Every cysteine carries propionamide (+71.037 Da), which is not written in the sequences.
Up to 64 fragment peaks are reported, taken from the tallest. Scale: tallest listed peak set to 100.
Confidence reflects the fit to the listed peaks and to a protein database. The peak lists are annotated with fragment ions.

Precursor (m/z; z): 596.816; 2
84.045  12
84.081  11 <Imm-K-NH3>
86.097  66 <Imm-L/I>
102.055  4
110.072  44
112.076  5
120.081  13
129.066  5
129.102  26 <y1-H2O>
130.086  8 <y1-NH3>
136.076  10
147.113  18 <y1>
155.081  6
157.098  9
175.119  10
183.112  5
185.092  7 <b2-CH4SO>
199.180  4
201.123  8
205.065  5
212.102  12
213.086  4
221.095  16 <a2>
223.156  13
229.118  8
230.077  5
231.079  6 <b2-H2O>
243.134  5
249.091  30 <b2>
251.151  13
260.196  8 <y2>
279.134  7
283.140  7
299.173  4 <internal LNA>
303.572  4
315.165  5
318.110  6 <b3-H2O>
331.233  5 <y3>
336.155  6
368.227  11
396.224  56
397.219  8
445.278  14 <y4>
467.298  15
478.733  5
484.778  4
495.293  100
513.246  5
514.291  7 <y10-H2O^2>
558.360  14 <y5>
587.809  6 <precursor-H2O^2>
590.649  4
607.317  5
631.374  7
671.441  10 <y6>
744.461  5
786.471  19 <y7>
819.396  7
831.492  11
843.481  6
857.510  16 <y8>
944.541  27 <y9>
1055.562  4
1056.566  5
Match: M(+15.99)TSADLLNALK (prob. 99%)
Modifications: oxidation on M1
Formula: C50H89N13O18S
Intensity explained: 40%
Backbone bonds with an ion: 9 of 10
Source protein: UDP-glucuronosyltransferase (MGC152010, A0A3Q1NB06)
Protein positions: 420-430
Organism: Bos taurus
Precursor neutral mass: 1191.617 Da
Further peaks fit a co-eluting peptide: HLEINPDHSIIETLR (3+, m/z 596.32): 175.119 y1, 251.151 b2, 607.317 b5, 631.374 y5, 744.461 y6, 819.396 b7, 831.492 y7

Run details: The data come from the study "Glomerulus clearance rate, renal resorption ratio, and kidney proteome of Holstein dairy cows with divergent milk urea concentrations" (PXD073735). In terms of species, the sample is from Bos taurus. Enzyme: trypsin. Acquired on Q Exactive HF.